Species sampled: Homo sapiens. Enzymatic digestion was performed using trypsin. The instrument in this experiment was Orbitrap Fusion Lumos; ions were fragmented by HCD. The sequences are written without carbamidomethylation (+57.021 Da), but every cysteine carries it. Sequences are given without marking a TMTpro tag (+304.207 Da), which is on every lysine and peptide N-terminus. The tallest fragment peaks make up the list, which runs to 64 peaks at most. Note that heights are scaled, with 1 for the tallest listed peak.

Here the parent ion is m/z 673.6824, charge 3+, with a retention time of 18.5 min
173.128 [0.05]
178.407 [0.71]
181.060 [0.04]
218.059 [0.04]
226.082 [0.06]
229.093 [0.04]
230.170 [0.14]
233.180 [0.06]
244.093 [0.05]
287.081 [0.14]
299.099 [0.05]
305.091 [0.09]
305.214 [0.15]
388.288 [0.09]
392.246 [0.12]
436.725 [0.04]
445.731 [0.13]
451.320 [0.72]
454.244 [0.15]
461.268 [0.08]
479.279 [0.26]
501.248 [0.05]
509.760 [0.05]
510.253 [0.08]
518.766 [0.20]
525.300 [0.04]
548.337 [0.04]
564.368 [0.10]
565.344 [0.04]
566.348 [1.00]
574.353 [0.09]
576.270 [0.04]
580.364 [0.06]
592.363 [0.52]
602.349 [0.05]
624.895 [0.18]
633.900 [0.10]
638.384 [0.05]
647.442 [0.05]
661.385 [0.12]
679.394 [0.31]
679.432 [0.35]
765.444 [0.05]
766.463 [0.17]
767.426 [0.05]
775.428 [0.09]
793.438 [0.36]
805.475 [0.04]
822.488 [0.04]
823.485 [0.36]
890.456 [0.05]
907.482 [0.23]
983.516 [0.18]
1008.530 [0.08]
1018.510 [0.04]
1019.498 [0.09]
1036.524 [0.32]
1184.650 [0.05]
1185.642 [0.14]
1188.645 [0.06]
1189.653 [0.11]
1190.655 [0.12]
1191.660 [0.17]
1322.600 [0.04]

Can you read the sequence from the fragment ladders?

Precursor record: m/z 673.6824 | charge 3+ | neutral mass 2018.025 Da.

We read the y series from the C-terminus, starting from water plus a proton (19.018):
y1 451.320: +432.302 = K(+304.21)
y2 566.348: +115.028 = D
y3 679.432: +113.084 = L/I
y4 766.463: +87.031 = S
y5 823.485: +57.022 = G
y6 983.516: +160.031 = C(+57.02)
How far from the last y ion to MH+? 1035.52 = unidentified residues

From a start of one proton (1.007), the b ions read from the N-terminal end:
b1 392.246: +391.239 = S with the terminal +304.21
b2 479.279: +87.033 = S
b3 592.363: +113.084 = L/I
b4 679.394: +87.031 = S
b5 793.438: +114.044 = N
b6 907.482: +114.044 = N
b7 1036.524: +129.042 = E

The sequence assigned to this spectrum is SSLSNNECGSLDK, and its computed mass is 2018.024 Da. These steps cannot tell L from I.

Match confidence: near certain
Fragment ions: 566.348 y2, 451.320 y1, 592.363 b3, 823.485 y5, 793.438 b5, 679.432 y3, 1036.524 b7, 679.394 b4, 479.279 b2, 907.482 b6, 983.516 y6, 766.463 y4, 305.214 intact tag, 287.081 int CGS-H2O, 661.385 b4-H2O, 392.246 b1, 564.368 a3, 305.091 int CGS, 1019.498 b7-NH3, 775.428 b5-H2O, 574.353 b3-H2O, 1008.530 a7, 461.268 b2-H2O, 226.082 int NE-H2O, 244.093 int NE, 890.456 b6-NH3, 765.444 a5, 218.059 int CG, 1322.600 b10-H2O, 1018.510 b7-H2O, 805.475 y5-H2O, 229.093 int NN, 548.337 y2-H2O